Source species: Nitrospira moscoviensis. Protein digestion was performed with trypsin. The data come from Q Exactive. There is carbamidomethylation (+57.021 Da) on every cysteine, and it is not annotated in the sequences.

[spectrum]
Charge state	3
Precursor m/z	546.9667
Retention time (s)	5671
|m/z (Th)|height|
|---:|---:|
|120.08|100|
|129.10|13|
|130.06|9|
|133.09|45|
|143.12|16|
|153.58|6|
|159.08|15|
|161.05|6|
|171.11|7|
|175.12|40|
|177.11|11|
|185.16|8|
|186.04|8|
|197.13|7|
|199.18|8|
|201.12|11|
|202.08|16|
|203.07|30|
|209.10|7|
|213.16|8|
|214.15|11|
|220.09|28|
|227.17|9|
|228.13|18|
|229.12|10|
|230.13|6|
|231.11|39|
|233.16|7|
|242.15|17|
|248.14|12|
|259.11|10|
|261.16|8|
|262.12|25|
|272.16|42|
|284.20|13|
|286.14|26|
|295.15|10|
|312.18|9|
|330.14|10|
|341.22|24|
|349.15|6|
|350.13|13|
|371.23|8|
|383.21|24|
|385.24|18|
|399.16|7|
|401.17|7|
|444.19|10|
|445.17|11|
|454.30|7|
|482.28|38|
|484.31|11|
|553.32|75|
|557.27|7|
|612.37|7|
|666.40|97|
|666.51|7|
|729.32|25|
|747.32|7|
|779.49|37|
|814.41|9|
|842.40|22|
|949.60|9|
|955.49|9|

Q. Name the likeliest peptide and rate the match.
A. QFADLDGLILAVAHR (prob. 99%)

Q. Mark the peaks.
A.
- y1+, 175.12
- y2+, 312.18
- y3+, 383.21
- y4+, 482.28
- y5+, 553.32
- y6+, 666.40
- y7+, 779.49
- y9+, 949.60
- b7+, 747.32
- y2-NH3+, 295.15
- b2-NH3+, 259.11
- b3-NH3+, 330.14
- b4-H2O+, 444.19
- b4-NH3+, 445.17
- b5-H2O+, 557.27
- b7-H2O+, 729.32
- b8-H2O+, 842.40
- b9-H2O+, 955.49
- a2+, 248.14
- internal-GL-CO, 143.12
- internal-GL, 171.11
- internal-LI-CO, 199.18
- internal-DL-CO, 201.12
- internal-AH, 209.10
- internal-LI, 227.17
- internal-DL, 229.12
- internal-AVA, 242.15
- internal-GLI, 284.20
- internal-LDG, 286.14
- internal-DLDG, 401.17
- immonium F, 120.08
Probable second peptide in the scan: TGILVQIFNS/2 at m/z 546.31, with b2+ 159.08, y2+ 220.09, b3+ 272.16, b4+ 385.24, b5+ 484.31, b6+ 612.37